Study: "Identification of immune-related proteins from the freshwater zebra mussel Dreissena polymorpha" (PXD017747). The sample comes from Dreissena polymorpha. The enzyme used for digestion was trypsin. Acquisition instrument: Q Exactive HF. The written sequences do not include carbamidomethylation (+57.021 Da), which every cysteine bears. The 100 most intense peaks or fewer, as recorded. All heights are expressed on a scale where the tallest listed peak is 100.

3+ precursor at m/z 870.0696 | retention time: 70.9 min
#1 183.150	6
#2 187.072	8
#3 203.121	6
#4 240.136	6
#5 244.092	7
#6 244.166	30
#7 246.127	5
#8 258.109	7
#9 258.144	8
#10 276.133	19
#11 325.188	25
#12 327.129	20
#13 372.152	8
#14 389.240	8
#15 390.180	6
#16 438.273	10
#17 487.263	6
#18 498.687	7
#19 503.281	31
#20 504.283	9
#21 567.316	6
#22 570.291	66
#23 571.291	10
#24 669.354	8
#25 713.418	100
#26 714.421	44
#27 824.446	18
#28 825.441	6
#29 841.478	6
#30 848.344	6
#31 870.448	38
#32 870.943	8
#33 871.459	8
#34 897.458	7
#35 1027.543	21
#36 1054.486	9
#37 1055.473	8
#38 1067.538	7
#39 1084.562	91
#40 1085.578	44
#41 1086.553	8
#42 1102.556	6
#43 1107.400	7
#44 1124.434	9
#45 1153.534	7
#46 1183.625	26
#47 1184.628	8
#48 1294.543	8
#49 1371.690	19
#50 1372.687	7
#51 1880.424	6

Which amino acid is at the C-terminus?
Lysine [K].

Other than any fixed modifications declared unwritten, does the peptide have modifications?
No modifications to list.

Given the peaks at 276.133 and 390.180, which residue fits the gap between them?
The residue matching the gap of 114.047 is asparagine (N), residue mass 114.043.

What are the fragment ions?
int. GE at 187.072 | int. GGE at 244.092 | int. EQ at 258.109 | y2-H2O at 258.144 | b2 at 276.133 | int. PLN at 325.188 | int. GGEQ at 372.152 | y3 at 389.240 | b3 at 390.180 | int. PLNL at 438.273 | y4 at 503.281 | y4 isotope at 504.283 | int. PLNLE at 567.316 | y6 at 713.418 | y6 isotope at 714.421 | y7-NH3 at 824.446 | y7 at 841.478 | y9 at 1027.543 | y10-NH3 at 1067.538 | y10 at 1084.562 | b10-NH3 at 1107.400 | b10 at 1124.434 | y11 at 1183.625 | y11 isotope at 1184.628 | b12 at 1294.543 | y13 at 1371.690 | y13 isotope at 1372.687

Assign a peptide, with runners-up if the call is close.
FQNGMGCNSQLGMVGGEQPLNLEK, probability 99%